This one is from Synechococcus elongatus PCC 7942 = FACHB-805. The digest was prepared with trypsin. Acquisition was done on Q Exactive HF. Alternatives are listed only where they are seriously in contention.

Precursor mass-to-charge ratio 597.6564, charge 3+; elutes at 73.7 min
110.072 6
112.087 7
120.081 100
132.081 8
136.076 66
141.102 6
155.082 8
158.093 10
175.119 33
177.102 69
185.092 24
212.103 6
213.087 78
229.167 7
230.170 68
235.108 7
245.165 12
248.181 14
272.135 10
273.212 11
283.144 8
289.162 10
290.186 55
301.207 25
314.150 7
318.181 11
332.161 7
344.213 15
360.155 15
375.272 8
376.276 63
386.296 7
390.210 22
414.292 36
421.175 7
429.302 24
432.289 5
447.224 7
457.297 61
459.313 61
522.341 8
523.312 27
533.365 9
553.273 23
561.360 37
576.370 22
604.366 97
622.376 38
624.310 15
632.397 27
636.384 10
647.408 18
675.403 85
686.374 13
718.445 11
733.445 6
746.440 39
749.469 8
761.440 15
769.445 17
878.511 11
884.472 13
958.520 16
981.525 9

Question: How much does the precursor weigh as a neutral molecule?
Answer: 1789.947 Da, i.e. (m/z − 1.00728) × 3.

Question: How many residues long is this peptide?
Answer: The peptide is 12 residues long.

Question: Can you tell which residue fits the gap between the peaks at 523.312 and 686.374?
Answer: A difference of 163.062 is observed; it matches tyrosine (Y), residue mass 163.063.

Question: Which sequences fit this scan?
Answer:
1) (tmt)-GGLFAAPDFYM(ox)K(tmt) - near certain, 99%

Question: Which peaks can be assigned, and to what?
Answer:
F immonium 120.081
Y immonium 136.076
cleaved tag 230.170
int GLF 318.181
b(2) 344.213
int PDF 360.155
y(1) 376.276
a(3) 429.302
b(3) 457.297
y(2)-CH4SO 459.313
y(2) 523.312
a(4) 576.370
b(4) 604.366
y(3)-CH4SO 622.376
a(5) 647.408
b(5) 675.403
y(3) 686.374
a(6) 718.445
b(6) 746.440
y(4)-CH4SO 769.445
y(5)-CH4SO 884.472
b(8) 958.520
y(6)-CH4SO 981.525

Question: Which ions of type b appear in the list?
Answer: b2, b3, b4, b5, b6 and b8.

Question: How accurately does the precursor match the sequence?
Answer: The calculated m/z is 597.6566, so the error is -0.3 ppm.